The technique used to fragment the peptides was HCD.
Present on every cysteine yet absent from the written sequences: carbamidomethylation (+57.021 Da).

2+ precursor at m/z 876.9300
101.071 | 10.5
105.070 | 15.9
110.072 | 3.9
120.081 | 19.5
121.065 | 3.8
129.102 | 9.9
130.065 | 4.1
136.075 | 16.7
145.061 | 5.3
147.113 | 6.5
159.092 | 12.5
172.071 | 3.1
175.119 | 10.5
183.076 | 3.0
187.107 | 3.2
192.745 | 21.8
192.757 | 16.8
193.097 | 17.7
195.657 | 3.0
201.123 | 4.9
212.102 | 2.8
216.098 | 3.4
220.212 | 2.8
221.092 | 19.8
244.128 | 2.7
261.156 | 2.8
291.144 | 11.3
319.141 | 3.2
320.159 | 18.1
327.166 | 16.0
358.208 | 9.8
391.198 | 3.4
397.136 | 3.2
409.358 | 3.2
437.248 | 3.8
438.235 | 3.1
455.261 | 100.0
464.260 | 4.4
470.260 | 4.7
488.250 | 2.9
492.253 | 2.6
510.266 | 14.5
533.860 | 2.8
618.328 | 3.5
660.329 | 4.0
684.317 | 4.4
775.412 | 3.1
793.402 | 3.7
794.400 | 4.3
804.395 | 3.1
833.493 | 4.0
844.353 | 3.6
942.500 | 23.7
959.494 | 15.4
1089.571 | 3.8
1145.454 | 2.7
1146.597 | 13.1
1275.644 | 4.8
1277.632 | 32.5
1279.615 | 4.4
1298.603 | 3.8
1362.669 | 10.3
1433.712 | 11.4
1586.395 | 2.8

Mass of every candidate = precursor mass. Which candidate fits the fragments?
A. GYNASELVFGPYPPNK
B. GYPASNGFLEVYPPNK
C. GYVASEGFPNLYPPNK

C: GYVASEGFPNLYPPNK.

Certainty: firm, 99%
Peak labels: 147.113 (y1), 261.156 (y2), 358.208 (y3), 455.261 (y4), 618.328 (y5), 942.500 (y8), 1089.571 (y9), 1146.597 (y10), 1275.644 (y11), 1362.669 (y12), 1433.712 (y13), 221.092 (b2), 320.159 (b3), 391.198 (b4), 1298.603 (b12), 129.102 (y1-H2O), 244.128 (y2-NH3), 437.248 (y4-H2O), 438.235 (y4-NH3), 193.097 (a2), 212.102 (internal-PN), 488.250 (internal-PNLY), 120.081 (immonium F), 136.075 (immonium Y)